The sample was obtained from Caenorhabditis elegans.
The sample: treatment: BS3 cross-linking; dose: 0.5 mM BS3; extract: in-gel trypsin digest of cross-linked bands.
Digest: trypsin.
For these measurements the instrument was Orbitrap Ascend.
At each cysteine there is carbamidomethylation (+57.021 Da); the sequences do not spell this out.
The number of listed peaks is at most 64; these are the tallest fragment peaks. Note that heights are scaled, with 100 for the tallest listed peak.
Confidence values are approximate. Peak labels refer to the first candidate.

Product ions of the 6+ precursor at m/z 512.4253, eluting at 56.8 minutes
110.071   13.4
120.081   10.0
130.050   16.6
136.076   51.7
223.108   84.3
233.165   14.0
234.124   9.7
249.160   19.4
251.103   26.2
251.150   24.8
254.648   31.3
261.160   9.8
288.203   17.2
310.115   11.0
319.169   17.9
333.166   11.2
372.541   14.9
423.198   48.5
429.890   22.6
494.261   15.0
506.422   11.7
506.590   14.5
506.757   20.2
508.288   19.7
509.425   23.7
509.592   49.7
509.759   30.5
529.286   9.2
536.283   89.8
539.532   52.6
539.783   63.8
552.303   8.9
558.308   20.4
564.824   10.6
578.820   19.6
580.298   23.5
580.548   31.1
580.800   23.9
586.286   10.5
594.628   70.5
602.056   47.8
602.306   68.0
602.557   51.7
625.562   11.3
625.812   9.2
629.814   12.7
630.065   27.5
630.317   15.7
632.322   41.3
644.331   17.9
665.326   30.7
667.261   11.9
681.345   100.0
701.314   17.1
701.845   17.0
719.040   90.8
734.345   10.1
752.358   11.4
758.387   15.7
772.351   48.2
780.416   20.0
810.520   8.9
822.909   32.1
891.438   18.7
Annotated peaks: y16 3+ = 681.345; y17 3+ = 719.040; b5 = 536.283; internal SY-CO = 223.108; y14 3+ = 594.628; Y immonium = 136.076; precursor-NH3 6+ = 509.592; b4 = 423.198; y15 3+ = 632.322; y13 2+ = 822.909; b6 = 665.326; precursor-NH3 6+ iso1 = 509.759; internal SY = 251.103; b2 = 251.150; precursor-H2O 6+ = 509.425; y10 3+ = 429.890; y8 2+ = 558.308; a5 = 508.288; y14 2+ = 891.438; y10 2+ = 644.331; y2 = 288.203; y11 2+ = 701.845; y12 2+ = 758.387; y7 2+ = 494.261; y8 3+ = 372.541; internal IF-CO = 233.165; H immonium = 110.071; b7 = 752.358; b6 2+ = 333.166; internal HGD = 310.115; b7-H2O = 734.345; F immonium = 120.081; internal IF = 261.160
Suggested sequence: IHGDLESYIFLHELDGDKHRYNELR
Estimated probability: 0.99
Also possible: none close
Elemental formula: C137H205N39O42; Theoretical neutral mass: 3068.5104 Da; Precursor mass error: -0.7 ppm; Cleavages seen: 16 of 24; Organism: Caenorhabditis elegans; Order not fixed by the main ion series: I1-H2, G3-D4, G16-D17, H19-E23, L24-R25
Another precursor seems to contribute: DSVSDYVADYFEK [z=3] - y4 = 586.286; b6 = 667.261; y5 = 701.314; y6 = 772.351